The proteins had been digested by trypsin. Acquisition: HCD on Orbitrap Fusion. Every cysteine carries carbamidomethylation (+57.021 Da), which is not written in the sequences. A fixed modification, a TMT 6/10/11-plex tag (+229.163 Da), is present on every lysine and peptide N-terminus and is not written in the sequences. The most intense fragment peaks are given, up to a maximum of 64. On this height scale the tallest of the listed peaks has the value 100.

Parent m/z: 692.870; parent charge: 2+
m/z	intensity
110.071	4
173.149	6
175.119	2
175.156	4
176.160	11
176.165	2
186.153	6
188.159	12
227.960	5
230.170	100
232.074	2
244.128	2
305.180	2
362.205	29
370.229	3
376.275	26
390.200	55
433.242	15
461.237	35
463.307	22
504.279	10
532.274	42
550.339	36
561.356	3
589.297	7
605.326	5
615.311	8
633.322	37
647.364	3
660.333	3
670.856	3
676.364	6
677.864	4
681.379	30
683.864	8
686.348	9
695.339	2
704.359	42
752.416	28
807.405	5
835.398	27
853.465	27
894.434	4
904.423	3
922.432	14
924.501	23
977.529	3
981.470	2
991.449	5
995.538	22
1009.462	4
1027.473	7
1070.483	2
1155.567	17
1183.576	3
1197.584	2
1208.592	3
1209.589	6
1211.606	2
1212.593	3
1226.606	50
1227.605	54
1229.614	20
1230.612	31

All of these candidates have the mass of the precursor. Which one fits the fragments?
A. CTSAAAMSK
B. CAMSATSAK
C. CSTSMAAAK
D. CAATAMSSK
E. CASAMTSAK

D

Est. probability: 99%
Marked peaks:
230.170  tag ion
244.128  int. AAT
362.205  a1
376.275  y1
390.200  b1
433.242  a2
461.237  b2
463.307  y2
504.279  a3
532.274  b3
550.339  y3
605.326  a4
615.311  b4-18
633.322  b4
676.364  a5
681.379  y4
683.864  precursor-18^2
686.348  b5-18
704.359  b5
752.416  y5
807.405  a6
835.398  b6
853.465  y6
894.434  a7
904.423  b7-18
922.432  b7
924.501  y7
977.529  y8-18
981.470  a8
991.449  b8-18
995.538  y8
1009.462  b8